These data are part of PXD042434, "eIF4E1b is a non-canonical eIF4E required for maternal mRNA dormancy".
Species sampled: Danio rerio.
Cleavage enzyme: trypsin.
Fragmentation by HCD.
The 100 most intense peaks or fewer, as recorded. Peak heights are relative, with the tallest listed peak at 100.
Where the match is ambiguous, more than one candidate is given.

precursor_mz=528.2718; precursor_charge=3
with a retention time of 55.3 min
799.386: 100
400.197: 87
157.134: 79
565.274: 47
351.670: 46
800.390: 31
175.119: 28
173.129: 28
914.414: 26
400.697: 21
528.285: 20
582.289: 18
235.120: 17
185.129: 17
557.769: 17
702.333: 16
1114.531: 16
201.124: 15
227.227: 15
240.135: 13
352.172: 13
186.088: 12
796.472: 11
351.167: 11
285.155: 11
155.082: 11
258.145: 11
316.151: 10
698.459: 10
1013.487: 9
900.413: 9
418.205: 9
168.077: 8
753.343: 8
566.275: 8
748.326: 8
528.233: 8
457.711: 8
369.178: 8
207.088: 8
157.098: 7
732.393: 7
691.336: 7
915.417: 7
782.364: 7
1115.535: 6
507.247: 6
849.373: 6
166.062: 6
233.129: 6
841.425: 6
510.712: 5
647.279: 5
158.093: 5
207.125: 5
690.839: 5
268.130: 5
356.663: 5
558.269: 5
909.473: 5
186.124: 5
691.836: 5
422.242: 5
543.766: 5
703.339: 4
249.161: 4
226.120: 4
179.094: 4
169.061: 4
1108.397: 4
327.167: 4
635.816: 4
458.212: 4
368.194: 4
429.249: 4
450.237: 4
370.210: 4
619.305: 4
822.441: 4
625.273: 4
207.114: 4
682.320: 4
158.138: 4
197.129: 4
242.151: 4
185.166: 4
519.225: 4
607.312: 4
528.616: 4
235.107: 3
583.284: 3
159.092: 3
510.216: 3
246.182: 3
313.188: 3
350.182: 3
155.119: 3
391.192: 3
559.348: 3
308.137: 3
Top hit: AIQGVTVDPHFQDR
Conf.: secure
PTMs: none
Elemental formula: C69H107N21O22
Calculated mass: 1581.7900 Da
Precursor error: +2.3 ppm
Matched intensity: 71%
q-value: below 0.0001
Precursor neutral mass: 1581.794 Da
Residues the ladder does not order: A1-I2, Q12-D13
Fragment annotation:
  157.098 int GV
  157.134 a2
  158.093 y1-NH3
  158.138 a2 isotope
  173.129 int VT-CO
  175.119 y1
  185.129 b2
  186.088 int QG
  201.124 int VT
  207.125 int PH-CO
  235.120 int PH
  240.135 int GVT-H2O
  242.151 int IQ
  258.145 int GVT
  285.155 int QGV
  313.188 b3
  316.151 int TVD
  351.670 y5^2
  352.172 y5^2 isotope
  370.210 b4
  391.192 y6-H2O^2
  400.197 y6^2
  400.697 y6^2 isotope
  418.205 y3
  457.711 y7^2
  458.212 y7^2 isotope
  507.247 y8^2
  557.769 y9^2
  558.269 y9^2 isotope
  565.274 y4
  566.275 y4 isotope
  625.273 int PHFQD
  635.816 y11^2
  690.839 y12-H2O^2
  691.336 y12-NH3^2
  691.836 y12-NH3^2 isotope
  702.333 y5
  703.339 y5 isotope
  782.364 y6-NH3
  799.386 y6
  800.390 y6 isotope
  914.414 y7
  915.417 y7 isotope
  1013.487 y8
  1114.531 y9
  1115.535 y9 isotope